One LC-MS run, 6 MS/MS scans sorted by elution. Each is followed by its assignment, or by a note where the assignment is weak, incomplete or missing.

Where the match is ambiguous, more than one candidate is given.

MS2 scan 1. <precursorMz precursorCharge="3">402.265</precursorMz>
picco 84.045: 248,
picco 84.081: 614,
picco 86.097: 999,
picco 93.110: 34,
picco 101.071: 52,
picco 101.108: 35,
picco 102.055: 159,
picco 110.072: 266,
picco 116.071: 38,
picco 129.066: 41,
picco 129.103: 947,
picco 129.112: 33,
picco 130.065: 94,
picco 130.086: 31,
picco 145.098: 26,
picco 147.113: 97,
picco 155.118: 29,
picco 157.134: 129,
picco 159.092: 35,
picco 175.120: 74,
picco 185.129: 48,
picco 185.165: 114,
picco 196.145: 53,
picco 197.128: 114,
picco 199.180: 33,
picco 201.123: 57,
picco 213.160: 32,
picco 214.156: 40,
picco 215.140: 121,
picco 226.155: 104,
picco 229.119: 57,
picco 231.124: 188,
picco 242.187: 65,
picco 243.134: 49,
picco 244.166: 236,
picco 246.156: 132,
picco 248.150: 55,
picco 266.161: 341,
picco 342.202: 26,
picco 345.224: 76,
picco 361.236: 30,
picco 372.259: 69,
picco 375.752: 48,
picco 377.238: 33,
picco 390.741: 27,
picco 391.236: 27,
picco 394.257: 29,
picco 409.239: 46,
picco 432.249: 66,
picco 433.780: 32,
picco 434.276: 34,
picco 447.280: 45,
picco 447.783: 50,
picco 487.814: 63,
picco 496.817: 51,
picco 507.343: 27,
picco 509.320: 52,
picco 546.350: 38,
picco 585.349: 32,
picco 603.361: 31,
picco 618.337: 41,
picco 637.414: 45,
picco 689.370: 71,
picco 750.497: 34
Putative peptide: LVELLKHKPK
Estimated confidence: 99%
Modifications: none
Matched intensity: 63%
Species: Bos taurus
Peptide ends: one end was not made by the enzyme
Interpreted peaks:
147.113	y(1) +K
244.166	y(2) +P
372.259	y(3) +K
509.320	y(4) +H
637.414	y(5) +K
750.497	y(6) +L
375.752	y(6)^2
496.817	y(8)^2 +EL
546.350	y(9)^2 +V
213.160	b(2) +LV
342.202	b(3) +E
129.103	y(1)-H2O
130.086	y(1)-NH3
226.155	y(2)-H2O
487.814	y(8)-H2O^2
185.165	a(2)
394.257	internal-KHK
507.343	internal-LKHK
84.045	imm. E-H2O
84.081	imm. K-NH3
86.097	imm. L/I
101.108	imm. K
102.055	imm. E
110.072	imm. H

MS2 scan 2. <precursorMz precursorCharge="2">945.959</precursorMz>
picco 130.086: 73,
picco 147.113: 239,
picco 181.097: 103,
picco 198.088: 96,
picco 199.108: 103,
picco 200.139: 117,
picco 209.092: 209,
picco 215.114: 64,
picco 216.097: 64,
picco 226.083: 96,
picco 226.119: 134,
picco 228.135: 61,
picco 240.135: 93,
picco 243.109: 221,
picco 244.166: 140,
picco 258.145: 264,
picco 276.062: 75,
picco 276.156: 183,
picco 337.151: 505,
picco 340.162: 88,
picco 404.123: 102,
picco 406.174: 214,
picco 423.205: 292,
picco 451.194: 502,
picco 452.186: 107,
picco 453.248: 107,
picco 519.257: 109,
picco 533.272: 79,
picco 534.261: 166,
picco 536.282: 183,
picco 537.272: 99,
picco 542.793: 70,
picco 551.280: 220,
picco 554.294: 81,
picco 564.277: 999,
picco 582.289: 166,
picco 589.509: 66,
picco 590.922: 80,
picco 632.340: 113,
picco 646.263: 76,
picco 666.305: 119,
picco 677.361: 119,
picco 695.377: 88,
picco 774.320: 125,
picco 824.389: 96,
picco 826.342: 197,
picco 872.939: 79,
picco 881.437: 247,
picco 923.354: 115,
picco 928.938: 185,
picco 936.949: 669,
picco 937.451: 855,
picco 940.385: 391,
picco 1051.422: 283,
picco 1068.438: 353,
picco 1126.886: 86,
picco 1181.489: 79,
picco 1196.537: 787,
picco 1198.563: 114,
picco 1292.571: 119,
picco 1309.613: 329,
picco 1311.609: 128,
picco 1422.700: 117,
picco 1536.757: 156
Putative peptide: EPQNLIKQNC[Carbamidomethyl]DQFEK
Estimated confidence: 99%
Modifications: carbamidomethylation on C10
Matched intensity: 78%
Species: Bos taurus
Peptide ends: one end was not made by the enzyme
Interpreted peaks:
147.113	y(1) +K
276.156	y(2) +E
551.280	y(4) +QF
666.305	y(5) +D
826.342	y(6) +C[Carbamidomethyl]
940.385	y(7) +N
1068.438	y(8) +Q
1196.537	y(9) +K
1309.613	y(10) +I
1422.700	y(11) +L
1536.757	y(12) +N
881.437	y(14)^2 +PQ
582.289	b(5)
695.377	b(6) +I
130.086	y(1)-NH3
258.145	y(2)-H2O
533.272	y(4)-H2O
534.261	y(4)-NH3
923.354	y(7)-NH3
1051.422	y(8)-NH3
1292.571	y(10)-NH3
824.389	y(13)-NH3^2
209.092	b(2)-H2O
337.151	b(3)-H2O
451.194	b(4)-H2O
452.186	b(4)-NH3
564.277	b(5)-H2O
677.361	b(6)-H2O
199.108	a(2)
554.294	a(5)
936.949	prec-H2O^2
937.451	prec-NH3^2
200.139	internal-NL-CO
215.114	internal-QN-CO
226.119	internal-PQ
228.135	internal-NL
243.109	internal-QN
340.162	internal-PQN
404.123	internal-C[Carbamidomethyl]DQ
453.248	internal-PQNL

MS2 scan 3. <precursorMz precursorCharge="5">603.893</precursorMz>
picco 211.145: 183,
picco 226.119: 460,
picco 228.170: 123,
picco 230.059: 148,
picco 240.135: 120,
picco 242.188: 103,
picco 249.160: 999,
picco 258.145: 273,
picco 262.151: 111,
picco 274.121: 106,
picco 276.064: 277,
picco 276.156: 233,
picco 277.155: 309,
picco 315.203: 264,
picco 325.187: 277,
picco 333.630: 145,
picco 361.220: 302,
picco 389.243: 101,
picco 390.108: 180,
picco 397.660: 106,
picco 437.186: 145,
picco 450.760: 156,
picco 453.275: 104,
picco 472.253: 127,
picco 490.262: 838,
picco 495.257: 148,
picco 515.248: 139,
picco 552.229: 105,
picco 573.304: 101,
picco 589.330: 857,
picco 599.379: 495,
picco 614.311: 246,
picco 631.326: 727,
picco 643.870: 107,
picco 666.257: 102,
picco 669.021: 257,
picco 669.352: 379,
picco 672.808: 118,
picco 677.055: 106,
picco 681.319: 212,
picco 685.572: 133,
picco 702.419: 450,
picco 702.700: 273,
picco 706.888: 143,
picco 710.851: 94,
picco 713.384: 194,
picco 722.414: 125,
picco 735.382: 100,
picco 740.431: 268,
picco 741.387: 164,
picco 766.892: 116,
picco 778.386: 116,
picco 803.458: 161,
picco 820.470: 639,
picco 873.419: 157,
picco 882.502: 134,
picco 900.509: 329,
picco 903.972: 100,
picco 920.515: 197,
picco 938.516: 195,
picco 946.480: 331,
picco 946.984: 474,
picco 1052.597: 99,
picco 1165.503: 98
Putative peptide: YIC[Carbamidomethyl]DNQDTISSKLKEC[Carbamidomethyl]C[Carbamidomethyl]DK[Carboxymethyl]PLLEK
Estimated confidence: 35%
Interpreted peaks:
276.156	y(2) +EK
389.243	y(3) +L
599.379	y(5) +PL
900.509	y(7) +DK[Carboxymethyl]
450.760	y(7)^2
946.984	y(15)^2
669.352	y(16)^3 +I
741.387	y(18)^3 +DT
277.155	b(2) +YI
437.186	b(3) +C[Carbamidomethyl]
666.257	b(5) +DN
258.145	y(2)-H2O
882.502	y(7)-H2O
249.160	a(2)
390.108	internal-C[Carbamidomethyl]DN
453.275	internal-PLLE

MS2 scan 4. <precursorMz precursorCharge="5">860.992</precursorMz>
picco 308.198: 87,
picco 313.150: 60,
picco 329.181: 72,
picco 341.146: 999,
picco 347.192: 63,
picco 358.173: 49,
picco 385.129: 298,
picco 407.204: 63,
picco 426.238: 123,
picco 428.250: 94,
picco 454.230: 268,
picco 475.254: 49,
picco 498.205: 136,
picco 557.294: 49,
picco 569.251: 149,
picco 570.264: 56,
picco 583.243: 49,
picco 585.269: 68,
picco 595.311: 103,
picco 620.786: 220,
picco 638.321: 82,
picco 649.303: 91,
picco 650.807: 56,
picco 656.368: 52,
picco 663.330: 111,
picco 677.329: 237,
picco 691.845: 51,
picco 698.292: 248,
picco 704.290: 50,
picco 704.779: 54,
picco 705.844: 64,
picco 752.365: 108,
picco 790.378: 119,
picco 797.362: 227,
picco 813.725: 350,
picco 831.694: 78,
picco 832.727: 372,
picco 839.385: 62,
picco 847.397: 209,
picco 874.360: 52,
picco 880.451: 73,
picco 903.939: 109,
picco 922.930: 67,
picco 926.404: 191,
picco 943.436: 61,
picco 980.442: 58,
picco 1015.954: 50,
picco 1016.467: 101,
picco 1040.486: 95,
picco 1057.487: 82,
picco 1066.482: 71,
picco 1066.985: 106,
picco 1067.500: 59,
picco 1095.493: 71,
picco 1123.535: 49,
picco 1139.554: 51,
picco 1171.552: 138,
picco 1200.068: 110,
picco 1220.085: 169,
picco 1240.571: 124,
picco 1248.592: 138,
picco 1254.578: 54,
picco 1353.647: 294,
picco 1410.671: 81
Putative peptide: MRSYNVGSNEEIEAMAAIYGEEWC[Carbamidomethyl]VIDDC[Carbamidomethyl]AKIFC[Carbamidomethyl]IR as its M+1 isotope
Estimated confidence: 20%
Competing matches: MRSYN[Deamidated]VGSNEEIEAMAAIYGEEWC[Carbamidomethyl]VIDDC[Carbamidomethyl]AKIFC[Carbamidomethyl]IR, 10%; MRSYNVGSN[Deamidated]EEIEAMAAIYGEEWC[Carbamidomethyl]VIDDC[Carbamidomethyl]AKIFC[Carbamidomethyl]IR, 10%
Interpreted peaks (top candidate):
595.311	y(4)
649.303	y(10)^2
1410.671	y(11) +I
705.844	y(11)^2
1057.487	y(16)^2
790.378	b(7)-H2O
347.192	a(3)

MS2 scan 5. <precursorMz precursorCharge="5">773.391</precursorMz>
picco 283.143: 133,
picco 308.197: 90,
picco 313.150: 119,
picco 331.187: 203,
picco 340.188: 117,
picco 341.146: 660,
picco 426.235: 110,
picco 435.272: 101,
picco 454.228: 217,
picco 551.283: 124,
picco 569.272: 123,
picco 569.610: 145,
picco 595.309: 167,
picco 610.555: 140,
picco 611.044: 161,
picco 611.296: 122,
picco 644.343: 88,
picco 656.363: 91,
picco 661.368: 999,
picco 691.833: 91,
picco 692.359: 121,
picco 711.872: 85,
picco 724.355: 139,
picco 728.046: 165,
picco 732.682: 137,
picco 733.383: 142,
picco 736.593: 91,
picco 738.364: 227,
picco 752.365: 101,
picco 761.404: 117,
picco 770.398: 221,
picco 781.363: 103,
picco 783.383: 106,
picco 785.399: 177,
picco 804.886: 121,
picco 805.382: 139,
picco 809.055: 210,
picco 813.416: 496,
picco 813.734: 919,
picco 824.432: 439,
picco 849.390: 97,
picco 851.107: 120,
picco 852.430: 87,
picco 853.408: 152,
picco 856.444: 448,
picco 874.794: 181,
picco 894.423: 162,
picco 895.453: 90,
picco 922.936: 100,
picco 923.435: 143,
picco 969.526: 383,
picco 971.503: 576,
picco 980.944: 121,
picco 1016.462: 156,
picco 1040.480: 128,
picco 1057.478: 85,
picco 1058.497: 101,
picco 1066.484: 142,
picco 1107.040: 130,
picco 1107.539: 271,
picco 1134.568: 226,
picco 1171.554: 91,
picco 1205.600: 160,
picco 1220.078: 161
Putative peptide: no peptide assigned

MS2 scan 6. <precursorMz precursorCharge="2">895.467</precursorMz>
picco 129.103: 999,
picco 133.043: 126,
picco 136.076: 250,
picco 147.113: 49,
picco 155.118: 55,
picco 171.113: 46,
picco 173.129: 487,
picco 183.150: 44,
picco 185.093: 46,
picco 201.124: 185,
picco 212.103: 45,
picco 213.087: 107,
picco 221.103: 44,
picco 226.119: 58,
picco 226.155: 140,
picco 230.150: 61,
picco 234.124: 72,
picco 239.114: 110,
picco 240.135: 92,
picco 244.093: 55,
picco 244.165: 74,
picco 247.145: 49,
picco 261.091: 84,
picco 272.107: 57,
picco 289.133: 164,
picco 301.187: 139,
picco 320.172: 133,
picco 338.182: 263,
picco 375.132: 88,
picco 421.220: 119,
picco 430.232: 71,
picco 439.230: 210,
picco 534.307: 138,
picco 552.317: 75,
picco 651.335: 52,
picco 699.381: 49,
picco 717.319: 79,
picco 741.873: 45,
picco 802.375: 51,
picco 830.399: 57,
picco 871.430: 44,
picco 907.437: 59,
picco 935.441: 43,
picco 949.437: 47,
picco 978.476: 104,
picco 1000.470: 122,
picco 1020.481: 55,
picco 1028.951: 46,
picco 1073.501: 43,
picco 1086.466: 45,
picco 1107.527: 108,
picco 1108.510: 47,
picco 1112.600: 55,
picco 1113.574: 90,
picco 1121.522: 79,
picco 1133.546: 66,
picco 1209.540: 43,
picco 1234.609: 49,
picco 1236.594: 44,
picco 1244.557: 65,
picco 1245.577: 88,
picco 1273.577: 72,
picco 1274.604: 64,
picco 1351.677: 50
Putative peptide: SLHTLFGDELC[Carbamidomethyl]KVASL
Estimated confidence: 99%
Modifications: carbamidomethylation on C11
Matched intensity: 32%
Species: Bos taurus
Peptide ends: one end was not made by the enzyme
Interpreted peaks:
1351.677	y(12)
201.124	b(2) +SL
338.182	b(3) +H
439.230	b(4) +T
552.317	b(5) +L
699.381	b(6) +F
871.430	b(8) +GD
1000.470	b(9) +E
1273.577	b(11) +LC[Carbamidomethyl]
320.172	b(3)-H2O
421.220	b(4)-H2O
534.307	b(5)-H2O
741.873	b(13)-H2O^2
173.129	a(2)
133.043	imm. C(cam)

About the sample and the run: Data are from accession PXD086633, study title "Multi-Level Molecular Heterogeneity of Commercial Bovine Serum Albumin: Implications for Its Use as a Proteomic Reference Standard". The sample originates from Bos taurus. Experimental condition: material: commercial serum albumin preparation; commercial source: Sigma-Aldrich; extract: reduced, carbamidomethylated, trypsin digest. Proteolysis was carried out with trypsin. Acquired on Q Exactive with HCD.